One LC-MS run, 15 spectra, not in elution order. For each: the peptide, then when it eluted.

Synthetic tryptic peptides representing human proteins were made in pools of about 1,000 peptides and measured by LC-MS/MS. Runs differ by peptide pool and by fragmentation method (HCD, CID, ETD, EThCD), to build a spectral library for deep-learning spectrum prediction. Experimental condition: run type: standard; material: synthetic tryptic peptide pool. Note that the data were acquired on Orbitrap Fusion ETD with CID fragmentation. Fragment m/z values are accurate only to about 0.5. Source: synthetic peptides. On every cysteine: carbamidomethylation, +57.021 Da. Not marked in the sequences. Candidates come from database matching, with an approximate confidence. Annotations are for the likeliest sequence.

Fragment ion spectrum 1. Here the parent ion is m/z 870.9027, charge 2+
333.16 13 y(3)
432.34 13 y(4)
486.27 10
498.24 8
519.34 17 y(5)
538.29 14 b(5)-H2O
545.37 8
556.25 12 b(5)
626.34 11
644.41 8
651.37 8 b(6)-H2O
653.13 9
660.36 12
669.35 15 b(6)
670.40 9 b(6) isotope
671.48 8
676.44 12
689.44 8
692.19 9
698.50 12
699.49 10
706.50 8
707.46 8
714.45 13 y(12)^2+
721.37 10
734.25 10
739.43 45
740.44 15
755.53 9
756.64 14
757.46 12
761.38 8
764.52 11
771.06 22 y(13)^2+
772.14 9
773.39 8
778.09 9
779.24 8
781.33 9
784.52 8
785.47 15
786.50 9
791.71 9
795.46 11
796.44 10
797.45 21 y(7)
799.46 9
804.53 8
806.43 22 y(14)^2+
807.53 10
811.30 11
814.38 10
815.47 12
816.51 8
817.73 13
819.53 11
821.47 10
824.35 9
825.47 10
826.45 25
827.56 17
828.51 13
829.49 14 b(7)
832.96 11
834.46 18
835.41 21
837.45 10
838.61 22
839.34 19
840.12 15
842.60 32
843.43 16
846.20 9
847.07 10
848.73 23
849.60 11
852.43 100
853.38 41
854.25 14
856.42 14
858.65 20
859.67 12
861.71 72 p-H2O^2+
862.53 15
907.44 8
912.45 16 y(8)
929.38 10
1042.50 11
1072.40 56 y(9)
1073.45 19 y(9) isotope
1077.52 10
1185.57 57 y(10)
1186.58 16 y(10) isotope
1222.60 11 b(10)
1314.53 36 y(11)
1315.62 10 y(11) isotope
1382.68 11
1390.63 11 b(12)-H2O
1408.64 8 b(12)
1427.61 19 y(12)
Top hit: EAILELCDDYSVADK (prob. 99%)
RT: 39.9 min

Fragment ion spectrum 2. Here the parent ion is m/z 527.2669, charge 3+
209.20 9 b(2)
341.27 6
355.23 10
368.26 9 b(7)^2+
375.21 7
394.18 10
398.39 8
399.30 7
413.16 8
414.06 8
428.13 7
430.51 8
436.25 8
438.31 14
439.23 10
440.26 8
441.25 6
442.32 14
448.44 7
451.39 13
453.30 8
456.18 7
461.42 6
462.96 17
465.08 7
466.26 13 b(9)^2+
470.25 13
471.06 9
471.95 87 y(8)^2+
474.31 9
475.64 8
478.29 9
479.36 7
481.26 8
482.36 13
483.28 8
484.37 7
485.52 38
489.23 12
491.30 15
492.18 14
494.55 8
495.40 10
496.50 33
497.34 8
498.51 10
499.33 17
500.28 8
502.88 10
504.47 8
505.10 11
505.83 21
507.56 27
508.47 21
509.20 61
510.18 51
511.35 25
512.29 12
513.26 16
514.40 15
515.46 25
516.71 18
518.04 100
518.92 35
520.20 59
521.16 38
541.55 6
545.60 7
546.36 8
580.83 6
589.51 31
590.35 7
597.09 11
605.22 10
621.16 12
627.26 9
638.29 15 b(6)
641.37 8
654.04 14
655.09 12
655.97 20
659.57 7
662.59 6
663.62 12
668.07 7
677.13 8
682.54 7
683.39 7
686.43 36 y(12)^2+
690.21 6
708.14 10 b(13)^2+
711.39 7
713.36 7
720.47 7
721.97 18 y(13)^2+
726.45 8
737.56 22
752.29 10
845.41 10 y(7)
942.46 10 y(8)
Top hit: HAMVAKPPVVCSHF (prob. 99%)
RT: 27.1 min

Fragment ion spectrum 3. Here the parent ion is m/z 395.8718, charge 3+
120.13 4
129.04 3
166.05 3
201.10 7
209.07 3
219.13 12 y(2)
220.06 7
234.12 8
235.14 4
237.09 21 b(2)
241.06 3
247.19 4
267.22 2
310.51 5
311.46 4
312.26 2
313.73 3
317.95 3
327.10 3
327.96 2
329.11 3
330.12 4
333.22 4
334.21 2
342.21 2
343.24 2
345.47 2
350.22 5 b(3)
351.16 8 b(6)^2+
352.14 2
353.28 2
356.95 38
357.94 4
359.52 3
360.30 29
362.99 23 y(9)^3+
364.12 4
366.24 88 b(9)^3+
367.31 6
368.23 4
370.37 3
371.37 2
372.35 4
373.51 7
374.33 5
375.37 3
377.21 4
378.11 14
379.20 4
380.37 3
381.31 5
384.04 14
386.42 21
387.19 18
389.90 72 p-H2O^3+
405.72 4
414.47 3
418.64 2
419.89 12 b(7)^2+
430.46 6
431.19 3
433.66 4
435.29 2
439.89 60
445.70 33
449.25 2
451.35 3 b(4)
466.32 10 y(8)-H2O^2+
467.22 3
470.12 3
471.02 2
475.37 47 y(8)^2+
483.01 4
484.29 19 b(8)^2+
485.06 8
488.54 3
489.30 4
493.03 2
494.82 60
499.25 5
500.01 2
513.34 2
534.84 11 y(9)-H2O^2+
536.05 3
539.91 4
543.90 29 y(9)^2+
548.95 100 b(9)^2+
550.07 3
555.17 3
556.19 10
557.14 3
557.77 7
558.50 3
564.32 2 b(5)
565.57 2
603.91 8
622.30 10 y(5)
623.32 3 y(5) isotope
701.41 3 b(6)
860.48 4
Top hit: VHITLHHEEA (prob. 99%)
RT: 17.0 min

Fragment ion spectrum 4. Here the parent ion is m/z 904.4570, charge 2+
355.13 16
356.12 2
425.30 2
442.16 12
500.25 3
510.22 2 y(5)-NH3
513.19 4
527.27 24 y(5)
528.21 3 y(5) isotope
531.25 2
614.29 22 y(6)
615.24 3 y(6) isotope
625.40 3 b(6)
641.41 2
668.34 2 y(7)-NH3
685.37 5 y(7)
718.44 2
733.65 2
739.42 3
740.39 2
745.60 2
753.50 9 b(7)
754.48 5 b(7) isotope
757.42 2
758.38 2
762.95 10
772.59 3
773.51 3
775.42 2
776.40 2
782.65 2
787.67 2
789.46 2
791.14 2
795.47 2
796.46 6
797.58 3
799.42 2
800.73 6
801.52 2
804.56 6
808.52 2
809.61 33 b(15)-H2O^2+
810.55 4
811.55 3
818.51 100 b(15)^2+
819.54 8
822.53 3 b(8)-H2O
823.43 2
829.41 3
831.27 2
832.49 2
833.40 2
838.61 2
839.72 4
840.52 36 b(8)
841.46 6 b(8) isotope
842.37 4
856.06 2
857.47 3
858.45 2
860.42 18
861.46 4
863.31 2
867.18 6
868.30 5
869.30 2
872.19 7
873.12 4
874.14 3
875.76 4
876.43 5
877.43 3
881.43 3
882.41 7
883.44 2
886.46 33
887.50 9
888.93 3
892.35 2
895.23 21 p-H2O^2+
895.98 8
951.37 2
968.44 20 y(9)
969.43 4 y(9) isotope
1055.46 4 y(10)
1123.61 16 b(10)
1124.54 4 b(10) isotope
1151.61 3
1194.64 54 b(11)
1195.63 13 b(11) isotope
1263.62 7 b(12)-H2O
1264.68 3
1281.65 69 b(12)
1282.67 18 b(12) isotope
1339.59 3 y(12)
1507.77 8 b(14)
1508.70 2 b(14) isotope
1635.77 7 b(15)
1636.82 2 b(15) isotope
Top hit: GLGLQRQSPWASPEQPG (prob. 99%)
RT: 33.6 min

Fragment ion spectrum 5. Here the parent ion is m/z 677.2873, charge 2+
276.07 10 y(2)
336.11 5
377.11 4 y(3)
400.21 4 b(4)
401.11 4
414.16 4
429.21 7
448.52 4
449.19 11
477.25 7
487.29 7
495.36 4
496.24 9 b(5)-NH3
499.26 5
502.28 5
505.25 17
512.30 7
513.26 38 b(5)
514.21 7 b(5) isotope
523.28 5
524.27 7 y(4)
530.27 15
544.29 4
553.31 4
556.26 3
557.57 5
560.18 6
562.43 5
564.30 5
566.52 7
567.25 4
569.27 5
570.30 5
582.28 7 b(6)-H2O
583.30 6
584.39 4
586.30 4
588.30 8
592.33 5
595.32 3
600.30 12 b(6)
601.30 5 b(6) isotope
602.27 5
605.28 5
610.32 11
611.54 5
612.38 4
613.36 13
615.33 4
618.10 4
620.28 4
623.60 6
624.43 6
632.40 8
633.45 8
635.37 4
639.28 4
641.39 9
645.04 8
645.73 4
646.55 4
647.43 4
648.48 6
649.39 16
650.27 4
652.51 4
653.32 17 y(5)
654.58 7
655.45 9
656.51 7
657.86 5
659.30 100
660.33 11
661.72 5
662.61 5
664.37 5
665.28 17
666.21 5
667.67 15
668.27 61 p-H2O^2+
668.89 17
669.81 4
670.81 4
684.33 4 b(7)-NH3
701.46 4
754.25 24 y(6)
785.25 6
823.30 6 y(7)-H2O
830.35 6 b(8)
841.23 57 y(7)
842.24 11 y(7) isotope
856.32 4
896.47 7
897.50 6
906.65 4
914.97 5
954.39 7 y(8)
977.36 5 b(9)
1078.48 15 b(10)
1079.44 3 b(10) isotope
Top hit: VDNALSTEM(ox)TPC (prob. 99%)
RT: 24.2 min

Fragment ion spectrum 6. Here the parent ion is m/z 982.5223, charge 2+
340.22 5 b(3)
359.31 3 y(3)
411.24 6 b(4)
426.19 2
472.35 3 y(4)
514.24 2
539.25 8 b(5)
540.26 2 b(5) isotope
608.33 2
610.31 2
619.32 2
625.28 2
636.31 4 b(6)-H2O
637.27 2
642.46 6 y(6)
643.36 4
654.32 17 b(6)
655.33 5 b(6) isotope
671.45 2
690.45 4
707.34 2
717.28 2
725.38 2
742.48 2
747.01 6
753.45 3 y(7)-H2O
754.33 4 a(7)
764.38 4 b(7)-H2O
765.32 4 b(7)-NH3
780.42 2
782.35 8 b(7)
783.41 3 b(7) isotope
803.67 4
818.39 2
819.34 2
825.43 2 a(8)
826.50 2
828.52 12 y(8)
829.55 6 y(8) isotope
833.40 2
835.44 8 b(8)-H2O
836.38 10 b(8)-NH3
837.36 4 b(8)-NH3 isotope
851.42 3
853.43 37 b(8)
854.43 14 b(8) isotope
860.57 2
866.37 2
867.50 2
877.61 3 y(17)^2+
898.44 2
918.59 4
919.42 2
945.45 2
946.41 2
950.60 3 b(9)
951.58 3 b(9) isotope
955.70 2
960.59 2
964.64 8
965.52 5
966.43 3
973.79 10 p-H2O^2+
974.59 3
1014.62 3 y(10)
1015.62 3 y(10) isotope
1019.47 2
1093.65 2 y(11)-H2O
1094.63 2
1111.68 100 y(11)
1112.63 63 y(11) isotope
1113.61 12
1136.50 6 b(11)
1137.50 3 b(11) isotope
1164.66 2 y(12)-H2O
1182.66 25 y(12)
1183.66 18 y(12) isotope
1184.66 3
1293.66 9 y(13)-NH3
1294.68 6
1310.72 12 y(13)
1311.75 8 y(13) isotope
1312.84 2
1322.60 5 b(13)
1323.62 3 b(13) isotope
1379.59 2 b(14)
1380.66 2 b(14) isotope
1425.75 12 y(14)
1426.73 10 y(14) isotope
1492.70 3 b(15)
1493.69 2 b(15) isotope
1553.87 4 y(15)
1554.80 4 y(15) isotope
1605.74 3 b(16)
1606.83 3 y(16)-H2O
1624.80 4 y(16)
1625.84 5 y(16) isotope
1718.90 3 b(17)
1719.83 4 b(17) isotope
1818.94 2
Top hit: PLEAQDQAPGEGEGLLIVK (prob. 99%)
RT: 39.6 min

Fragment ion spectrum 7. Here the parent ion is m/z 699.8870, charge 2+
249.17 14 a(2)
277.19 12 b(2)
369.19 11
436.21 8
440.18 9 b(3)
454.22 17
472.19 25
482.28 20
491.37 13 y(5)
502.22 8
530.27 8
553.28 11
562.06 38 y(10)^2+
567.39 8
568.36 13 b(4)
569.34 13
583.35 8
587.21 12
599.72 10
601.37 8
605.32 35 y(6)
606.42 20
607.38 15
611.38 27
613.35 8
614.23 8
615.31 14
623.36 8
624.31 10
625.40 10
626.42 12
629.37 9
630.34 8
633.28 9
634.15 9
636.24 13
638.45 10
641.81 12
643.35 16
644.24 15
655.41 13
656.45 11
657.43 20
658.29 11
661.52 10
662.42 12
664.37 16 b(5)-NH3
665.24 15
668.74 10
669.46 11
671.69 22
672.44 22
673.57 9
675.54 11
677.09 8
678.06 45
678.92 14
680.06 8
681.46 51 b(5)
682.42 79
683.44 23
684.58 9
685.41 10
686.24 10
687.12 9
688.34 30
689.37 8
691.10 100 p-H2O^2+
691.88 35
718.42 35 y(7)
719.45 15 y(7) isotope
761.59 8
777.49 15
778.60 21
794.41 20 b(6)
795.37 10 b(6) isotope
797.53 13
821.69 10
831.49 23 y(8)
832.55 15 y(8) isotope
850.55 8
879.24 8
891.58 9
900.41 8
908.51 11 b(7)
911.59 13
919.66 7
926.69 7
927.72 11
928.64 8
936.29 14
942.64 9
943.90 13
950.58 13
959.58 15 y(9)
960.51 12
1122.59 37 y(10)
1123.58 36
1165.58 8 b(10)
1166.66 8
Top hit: YIYQLLNSGLSK (prob. 99%)
RT: 42.1 min

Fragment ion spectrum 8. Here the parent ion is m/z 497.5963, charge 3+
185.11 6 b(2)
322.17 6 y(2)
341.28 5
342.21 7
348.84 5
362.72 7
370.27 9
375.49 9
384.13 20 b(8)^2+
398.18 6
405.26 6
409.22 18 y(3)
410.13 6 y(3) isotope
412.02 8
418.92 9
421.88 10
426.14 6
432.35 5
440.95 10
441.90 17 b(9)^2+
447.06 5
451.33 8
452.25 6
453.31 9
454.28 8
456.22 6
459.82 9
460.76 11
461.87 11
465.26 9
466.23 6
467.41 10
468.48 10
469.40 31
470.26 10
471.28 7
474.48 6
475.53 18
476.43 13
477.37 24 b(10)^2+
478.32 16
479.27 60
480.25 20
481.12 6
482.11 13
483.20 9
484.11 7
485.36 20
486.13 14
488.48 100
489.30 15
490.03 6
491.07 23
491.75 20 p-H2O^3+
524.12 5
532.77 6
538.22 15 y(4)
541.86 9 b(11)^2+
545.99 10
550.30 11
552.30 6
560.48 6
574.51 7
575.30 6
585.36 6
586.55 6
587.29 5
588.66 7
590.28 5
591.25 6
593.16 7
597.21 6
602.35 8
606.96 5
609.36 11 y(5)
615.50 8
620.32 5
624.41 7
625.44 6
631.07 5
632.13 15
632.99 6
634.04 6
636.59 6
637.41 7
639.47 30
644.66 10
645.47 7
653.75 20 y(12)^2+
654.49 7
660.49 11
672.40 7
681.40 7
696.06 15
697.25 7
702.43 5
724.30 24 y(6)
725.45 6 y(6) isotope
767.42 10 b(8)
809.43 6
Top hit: AILRGNAADAESFR (prob. 99%)
RT: 25.5 min

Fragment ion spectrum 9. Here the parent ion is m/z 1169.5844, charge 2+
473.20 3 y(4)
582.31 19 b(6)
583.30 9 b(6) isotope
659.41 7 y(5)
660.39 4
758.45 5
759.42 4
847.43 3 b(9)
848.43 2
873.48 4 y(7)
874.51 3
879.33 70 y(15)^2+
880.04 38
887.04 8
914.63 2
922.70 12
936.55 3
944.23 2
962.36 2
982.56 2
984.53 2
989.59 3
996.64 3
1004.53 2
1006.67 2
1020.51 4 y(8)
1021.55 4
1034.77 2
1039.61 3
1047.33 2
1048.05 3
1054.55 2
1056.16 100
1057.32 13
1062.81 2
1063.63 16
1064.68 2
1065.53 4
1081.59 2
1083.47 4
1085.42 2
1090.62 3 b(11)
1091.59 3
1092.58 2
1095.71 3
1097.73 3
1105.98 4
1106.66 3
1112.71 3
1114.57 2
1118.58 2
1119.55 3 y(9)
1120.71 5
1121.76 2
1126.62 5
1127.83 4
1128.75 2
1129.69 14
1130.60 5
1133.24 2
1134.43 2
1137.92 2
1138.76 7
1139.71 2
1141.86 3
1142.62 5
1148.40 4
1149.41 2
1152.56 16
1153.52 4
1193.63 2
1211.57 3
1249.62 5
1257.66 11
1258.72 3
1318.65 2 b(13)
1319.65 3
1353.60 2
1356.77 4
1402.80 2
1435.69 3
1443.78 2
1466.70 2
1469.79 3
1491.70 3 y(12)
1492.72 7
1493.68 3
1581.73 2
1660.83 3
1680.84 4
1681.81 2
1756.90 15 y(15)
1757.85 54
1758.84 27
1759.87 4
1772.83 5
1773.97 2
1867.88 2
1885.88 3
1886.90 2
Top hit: LDPQGAPPAGWEVFDVWQGLR (prob. 99%)
RT: 57.4 min

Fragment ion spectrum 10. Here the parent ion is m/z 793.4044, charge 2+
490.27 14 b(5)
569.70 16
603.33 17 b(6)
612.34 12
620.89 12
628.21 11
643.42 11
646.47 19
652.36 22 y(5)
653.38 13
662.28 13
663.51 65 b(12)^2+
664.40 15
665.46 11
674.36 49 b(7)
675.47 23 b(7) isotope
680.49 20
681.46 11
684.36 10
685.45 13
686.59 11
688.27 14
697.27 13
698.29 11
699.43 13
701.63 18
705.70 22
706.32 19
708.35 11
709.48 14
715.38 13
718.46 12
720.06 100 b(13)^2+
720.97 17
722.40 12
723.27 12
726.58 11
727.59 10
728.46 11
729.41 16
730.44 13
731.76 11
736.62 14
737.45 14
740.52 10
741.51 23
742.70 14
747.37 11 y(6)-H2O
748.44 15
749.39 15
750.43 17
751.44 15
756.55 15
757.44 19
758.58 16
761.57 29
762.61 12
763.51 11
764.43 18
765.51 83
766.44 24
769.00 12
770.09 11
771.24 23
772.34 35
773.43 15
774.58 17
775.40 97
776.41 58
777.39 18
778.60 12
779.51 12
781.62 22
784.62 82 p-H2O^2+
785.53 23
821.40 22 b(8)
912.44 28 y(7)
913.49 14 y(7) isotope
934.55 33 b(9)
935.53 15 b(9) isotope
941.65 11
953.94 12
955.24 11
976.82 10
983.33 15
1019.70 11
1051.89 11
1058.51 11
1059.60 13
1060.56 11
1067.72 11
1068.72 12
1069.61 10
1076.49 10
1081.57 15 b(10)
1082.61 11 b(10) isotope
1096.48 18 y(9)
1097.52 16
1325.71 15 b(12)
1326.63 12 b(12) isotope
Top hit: GHVPVLAFIM(ox)EDLE (prob. 99%)
RT: 53.6 min

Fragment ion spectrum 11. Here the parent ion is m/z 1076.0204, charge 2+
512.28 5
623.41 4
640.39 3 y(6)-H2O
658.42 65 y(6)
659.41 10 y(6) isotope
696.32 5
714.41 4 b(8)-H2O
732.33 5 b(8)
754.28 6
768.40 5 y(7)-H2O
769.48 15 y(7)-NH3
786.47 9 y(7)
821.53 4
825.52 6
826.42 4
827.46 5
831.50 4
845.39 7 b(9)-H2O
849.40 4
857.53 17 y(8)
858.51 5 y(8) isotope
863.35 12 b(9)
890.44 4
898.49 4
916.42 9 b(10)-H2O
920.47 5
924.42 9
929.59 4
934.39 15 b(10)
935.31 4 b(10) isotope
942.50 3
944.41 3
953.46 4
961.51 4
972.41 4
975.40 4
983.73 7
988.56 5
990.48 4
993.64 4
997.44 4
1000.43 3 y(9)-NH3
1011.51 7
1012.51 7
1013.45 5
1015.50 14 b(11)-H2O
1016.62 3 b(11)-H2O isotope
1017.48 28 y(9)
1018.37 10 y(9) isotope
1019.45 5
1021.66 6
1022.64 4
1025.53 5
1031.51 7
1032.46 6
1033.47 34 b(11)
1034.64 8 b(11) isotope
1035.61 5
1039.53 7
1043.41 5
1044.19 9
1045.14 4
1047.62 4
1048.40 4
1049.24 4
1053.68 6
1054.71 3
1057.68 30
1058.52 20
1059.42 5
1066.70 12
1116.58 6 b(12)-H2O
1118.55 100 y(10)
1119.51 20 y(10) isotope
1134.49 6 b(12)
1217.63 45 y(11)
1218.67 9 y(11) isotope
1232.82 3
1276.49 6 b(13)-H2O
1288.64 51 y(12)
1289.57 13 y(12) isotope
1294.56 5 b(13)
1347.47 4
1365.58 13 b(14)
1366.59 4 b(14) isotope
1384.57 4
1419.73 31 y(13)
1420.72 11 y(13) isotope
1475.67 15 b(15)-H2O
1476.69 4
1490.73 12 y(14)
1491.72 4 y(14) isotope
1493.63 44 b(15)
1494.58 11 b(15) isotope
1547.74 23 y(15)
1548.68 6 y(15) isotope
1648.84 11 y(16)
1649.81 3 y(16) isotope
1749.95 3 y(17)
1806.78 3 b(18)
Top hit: LAGCTTGAMAVTCAQPTDVVK (prob. 99%)
RT: 32.5 min

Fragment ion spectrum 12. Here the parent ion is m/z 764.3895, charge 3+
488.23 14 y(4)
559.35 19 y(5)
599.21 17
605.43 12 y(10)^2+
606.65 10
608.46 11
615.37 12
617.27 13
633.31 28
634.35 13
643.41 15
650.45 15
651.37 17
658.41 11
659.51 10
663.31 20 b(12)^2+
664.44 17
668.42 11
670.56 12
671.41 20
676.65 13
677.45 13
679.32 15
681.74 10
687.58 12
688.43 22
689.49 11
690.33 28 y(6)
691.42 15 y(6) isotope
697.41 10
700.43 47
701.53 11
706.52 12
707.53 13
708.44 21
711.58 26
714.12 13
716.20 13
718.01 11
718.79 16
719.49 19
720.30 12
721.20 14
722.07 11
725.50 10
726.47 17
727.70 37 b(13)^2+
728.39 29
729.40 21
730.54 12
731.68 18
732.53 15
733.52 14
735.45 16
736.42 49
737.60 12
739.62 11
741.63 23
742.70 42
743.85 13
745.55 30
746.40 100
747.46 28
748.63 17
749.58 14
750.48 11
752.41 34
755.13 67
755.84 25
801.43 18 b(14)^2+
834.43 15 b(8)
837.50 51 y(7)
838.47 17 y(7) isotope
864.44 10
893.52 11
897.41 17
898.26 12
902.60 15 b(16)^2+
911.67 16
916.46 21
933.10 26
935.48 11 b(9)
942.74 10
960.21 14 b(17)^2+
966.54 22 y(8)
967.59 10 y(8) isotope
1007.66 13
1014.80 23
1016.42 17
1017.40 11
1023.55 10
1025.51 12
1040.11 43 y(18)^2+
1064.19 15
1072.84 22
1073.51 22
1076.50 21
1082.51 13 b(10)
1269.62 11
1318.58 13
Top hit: VIAGNHELTFDQEFMADLIK (prob. 90%)
RT: 50.3 min

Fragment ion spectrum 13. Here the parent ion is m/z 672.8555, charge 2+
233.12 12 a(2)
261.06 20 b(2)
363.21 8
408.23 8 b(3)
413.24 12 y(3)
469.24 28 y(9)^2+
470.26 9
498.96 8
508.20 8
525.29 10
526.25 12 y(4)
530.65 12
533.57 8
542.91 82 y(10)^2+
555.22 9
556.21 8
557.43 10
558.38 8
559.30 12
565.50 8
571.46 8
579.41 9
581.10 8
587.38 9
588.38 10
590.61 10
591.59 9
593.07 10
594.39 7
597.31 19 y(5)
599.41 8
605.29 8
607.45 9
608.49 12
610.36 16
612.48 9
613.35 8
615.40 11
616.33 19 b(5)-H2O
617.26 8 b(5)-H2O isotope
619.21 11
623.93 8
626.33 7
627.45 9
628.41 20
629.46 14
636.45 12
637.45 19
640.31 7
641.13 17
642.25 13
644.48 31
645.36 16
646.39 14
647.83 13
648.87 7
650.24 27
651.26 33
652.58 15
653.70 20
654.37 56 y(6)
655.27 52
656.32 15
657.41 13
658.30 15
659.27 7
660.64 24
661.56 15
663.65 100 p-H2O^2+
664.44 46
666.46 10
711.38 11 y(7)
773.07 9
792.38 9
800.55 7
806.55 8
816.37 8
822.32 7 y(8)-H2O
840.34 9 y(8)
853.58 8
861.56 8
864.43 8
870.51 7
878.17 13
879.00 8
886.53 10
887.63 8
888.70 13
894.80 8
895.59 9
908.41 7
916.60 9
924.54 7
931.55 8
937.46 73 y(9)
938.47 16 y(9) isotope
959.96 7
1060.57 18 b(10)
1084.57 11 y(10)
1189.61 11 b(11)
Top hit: LFFPEGGALKEH (prob. 90%)
RT: 35.9 min

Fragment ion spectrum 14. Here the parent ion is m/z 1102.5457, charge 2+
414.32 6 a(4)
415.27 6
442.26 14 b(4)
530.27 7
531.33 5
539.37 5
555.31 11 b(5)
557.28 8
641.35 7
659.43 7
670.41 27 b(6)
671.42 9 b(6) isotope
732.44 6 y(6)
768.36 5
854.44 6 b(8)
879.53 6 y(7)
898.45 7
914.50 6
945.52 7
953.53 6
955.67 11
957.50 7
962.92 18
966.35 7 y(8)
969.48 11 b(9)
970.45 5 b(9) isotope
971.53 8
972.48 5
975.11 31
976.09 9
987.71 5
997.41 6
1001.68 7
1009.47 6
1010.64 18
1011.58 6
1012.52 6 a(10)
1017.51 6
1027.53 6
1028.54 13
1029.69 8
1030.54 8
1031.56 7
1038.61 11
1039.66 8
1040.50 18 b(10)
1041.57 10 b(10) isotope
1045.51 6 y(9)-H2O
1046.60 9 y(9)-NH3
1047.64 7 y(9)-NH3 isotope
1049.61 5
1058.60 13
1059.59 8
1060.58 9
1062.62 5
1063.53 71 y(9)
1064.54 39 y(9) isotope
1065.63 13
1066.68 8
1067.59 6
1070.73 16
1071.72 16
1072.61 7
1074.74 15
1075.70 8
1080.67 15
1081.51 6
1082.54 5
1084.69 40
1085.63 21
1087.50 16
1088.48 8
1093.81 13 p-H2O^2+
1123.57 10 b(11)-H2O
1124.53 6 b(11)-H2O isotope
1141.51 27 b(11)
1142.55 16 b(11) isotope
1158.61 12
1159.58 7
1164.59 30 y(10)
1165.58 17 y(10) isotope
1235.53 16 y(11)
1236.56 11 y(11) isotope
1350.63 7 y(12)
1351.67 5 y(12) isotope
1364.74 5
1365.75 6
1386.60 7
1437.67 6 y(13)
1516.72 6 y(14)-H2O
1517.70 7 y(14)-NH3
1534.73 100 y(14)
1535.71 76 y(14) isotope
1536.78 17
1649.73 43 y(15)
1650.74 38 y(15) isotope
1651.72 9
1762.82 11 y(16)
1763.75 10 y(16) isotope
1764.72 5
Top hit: AAWLIDPSDATPSFEDLVEK (prob. 99%)
RT: 51.5 min

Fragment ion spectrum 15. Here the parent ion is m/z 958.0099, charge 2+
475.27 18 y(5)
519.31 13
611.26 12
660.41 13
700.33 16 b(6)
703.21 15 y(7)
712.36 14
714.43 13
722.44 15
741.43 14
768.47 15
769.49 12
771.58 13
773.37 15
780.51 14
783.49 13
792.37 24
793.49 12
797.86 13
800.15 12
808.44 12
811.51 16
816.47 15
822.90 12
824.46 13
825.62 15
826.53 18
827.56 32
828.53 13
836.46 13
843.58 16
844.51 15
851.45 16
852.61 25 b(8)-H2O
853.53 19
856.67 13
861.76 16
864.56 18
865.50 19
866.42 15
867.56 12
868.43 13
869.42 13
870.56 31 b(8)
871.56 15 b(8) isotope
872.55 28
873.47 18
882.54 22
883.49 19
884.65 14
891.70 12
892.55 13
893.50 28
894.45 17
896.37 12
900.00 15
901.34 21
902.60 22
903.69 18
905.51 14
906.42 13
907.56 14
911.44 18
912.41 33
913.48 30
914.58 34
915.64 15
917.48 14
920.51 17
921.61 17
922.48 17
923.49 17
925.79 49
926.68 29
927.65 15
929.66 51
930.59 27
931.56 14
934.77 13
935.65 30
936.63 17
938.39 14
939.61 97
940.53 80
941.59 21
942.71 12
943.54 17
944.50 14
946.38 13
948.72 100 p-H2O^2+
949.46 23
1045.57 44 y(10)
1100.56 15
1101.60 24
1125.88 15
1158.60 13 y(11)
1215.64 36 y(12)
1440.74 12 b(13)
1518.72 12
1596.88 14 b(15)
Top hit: TLEENLGITIQDIGVGKD (prob. 98%)
RT: 47.4 min